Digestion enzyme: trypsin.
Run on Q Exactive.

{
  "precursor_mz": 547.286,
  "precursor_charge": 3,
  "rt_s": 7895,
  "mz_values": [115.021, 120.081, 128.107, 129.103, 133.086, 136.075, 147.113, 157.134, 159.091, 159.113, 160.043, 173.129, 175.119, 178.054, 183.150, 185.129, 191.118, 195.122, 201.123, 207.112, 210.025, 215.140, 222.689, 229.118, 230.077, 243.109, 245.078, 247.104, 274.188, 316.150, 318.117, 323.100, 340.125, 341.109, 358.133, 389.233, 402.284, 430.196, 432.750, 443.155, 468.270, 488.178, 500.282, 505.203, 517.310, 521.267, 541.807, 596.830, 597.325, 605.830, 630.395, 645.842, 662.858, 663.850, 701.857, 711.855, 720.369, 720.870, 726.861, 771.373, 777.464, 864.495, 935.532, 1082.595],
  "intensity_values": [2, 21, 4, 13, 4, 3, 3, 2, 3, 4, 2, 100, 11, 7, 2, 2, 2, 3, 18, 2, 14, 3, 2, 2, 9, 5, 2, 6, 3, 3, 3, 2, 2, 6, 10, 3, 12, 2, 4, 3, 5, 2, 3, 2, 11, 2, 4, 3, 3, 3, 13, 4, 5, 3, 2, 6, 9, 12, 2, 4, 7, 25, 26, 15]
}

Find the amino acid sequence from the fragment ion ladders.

A precursor at m/z 547.286 with charge 3+ means a neutral mass of 1638.836 Da.

From the C-terminus, the y series, with water plus one proton (19.018) as its origin:
y1 175.119: +156.101 = R
y2 274.188: +99.069 = V
y3 402.284: +128.096 = K
y4 517.310: +115.026 = D
y5 630.395: +113.085 = L/I
y6 777.464: +147.069 = F
y7 864.495: +87.031 = S
y8 935.532: +71.037 = A
y9 1082.595: +147.063 = F
What remains between the final y ion and the whole peptide (MH+)? 557.25 = a gap that this step does not resolve

b ions read from the N-terminal end; the starting point is a proton (1.007):
b2 201.123: +200.116 = a gap, perhaps L/I + S, or T + V
b3 316.150: +115.027 = tentatively D
b4 430.196: +114.046 = N

Given the precursor mass, the b ion at 430.196 and the y ion at 1082.595 break bonds that are 128.06 apart: Q

Together the steps give [gap 200.116][gap 115.027]NQFASFLDKVR, with each open stretch written as its mass. Each L may be isoleucine.

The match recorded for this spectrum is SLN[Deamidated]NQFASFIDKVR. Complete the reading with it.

200.116 = SL (calculated 200.116)
115.027 = N[Deamidated] (calculated 115.027)
Peptide mass: 1638.837 Da (calculated).

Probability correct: 0.98
Assigned peaks:
| m/z | ion |
|---|---|
| 120.081 | immonium F |
| 173.129 | a2 |
| 175.119 | y1 |
| 201.123 | b2 |
| 229.118 | internal LN[Deamidated] |
| 230.077 | internal N[Deamidated]N |
| 243.109 | internal NQ |
| 274.188 | y2 |
| 316.150 | b3 |
| 389.233 | y6^2 |
| 402.284 | y3 |
| 430.196 | b4 |
| 432.750 | y7^2 |
| 468.270 | y8^2 |
| 500.282 | y4-17 |
| 505.203 | internal N[Deamidated]NQF |
| 517.310 | y4 |
| 541.807 | y9^2 |
| 596.830 | y10-18^2 |
| 597.325 | y10-17^2 |
| 605.830 | y10^2 |
| 630.395 | y5 |
| 662.858 | y11^2 |
| 711.855 | y12-17^2 |
| 720.369 | y12^2 |
| 720.870 | y12^2 M+1 |
| 777.464 | y6 |
| 864.495 | y7 |
| 935.532 | y8 |
| 1082.595 | y9 |